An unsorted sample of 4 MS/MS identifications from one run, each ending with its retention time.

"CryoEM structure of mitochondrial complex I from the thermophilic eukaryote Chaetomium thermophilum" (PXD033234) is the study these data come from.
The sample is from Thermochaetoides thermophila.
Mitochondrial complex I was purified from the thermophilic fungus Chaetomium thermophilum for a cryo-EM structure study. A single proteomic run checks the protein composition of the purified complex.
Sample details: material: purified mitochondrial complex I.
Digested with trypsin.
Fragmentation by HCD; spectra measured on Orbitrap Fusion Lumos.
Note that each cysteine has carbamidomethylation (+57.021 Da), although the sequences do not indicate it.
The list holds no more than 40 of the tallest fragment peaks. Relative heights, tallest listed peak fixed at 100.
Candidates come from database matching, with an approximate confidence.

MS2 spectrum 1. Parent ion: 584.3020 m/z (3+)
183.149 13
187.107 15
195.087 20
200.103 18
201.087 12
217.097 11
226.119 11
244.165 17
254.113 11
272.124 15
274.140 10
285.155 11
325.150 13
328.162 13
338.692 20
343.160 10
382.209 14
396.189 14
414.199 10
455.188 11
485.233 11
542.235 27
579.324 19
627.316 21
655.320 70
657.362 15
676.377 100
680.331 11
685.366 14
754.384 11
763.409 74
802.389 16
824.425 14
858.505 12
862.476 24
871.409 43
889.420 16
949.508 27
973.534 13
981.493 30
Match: HFAGELFSVSPYLQR (99%)
Peak assignments: 187.11 is internal-SV; 274.14 is internal-SVS; 328.16 is b6++; 338.69 is y5++; 382.21 is y6++; 542.24 is b5; 579.32 is y4; 655.32 is b6; 676.38 is y5; 763.41 is y6; 802.39 is b7; 862.48 is y7; 871.41 is b8-H2O; 889.42 is b8; 949.51 is y8
RT: 42.8 min

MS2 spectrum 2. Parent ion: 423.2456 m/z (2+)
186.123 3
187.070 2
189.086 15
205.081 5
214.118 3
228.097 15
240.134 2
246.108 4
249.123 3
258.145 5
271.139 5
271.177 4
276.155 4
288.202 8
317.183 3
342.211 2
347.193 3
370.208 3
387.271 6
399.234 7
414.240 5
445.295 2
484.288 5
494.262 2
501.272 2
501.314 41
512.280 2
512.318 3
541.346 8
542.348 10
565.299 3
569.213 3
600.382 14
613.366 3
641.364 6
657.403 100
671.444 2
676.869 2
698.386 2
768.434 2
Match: STGVNVLR (99%)
Peak assignments: 186.12 is internal-VN-CO; 189.09 is b2; 214.12 is internal-VN; 228.10 is b3-H2O; 240.13 is internal-TGV-H2O; 246.11 is b3; 258.15 is internal-TGV; 271.14 is internal-GVN; 271.18 is y2-NH3; 288.20 is y2; 370.21 is internal-GVNV; 387.27 is y3; 414.24 is parent-H2O++; 484.29 is y4-NH3; 501.31 is y4; 600.38 is y5; 657.40 is y6
Apparently also in the isolation window: RIEIEGE, charge 2, m/z 423.22; its peaks: 205.08 is y2; 399.23 is b3; 512.32 is b4; 641.36 is b5; 698.39 is b6
RT: 27.9 min

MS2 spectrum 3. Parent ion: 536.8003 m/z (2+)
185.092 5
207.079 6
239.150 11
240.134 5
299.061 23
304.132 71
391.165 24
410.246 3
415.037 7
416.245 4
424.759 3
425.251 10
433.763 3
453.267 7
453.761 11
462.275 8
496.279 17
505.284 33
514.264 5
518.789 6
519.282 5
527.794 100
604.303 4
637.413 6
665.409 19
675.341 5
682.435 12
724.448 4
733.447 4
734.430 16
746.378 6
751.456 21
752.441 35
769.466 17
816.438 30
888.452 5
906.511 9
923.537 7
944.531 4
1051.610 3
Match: QKGRLVSPGM (99%)
Peak assignments: 185.09 is internal-SP; 207.08 is y2; 239.15 is b2-H2O; 240.13 is b2-NH3; 304.13 is y3; 391.17 is y4; 424.76 is b8-H2O++; 425.25 is b8-NH3++; 433.76 is b8++; 453.27 is b9-H2O++; 453.76 is b9-NH3++; 462.28 is b9++; 527.79 is parent-H2O++; 665.41 is b6-NH3; 682.44 is b6; 751.46 is b7-H2O; 752.44 is b7-NH3; 769.47 is b7; 816.44 is y8; 906.51 is b9-NH3; 923.54 is b9; 944.53 is y9
Apparently also in the isolation window: LAAAAAAASEAR, charge 2, m/z 536.79; its peaks: 604.30 is y6; 675.34 is y7; 746.38 is y8; 888.45 is y10
RT: 24.8 min

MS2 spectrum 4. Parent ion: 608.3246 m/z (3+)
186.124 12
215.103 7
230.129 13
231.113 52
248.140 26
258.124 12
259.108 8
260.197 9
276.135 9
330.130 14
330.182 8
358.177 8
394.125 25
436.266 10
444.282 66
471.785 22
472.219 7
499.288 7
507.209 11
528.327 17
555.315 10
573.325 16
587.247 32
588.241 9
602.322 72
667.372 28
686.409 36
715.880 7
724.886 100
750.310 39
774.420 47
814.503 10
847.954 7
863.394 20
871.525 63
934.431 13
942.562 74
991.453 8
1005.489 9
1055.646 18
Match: QFVDDYLAGKIEPSIK (99%)
Peak assignments: 186.12 is internal-GK; 215.10 is internal-VD; 248.14 is a2; 258.12 is b2-H2O; 259.11 is b2-NH3; 260.20 is y2; 276.14 is b2; 330.13 is internal-VDD; 358.18 is b3-NH3; 394.13 is internal-DDY; 436.27 is y8++; 444.28 is y4; 471.79 is y9++; 472.22 is b4-H2O; 507.21 is internal-DDYL; 528.33 is y10++; 555.32 is y5-H2O; 573.33 is y5; 587.25 is b5-H2O; 602.32 is parent-H2O+++; 667.37 is y12++; 686.41 is y6; 715.88 is y13-H2O++; 724.89 is y13++; 750.31 is b6-H2O; 774.42 is y14++; 814.50 is y7; 847.95 is y15++; 863.39 is b7-H2O; 871.53 is y8; 934.43 is b8-H2O; 942.56 is y9; 991.45 is b9-H2O; 1055.65 is y10
RT: 40.6 min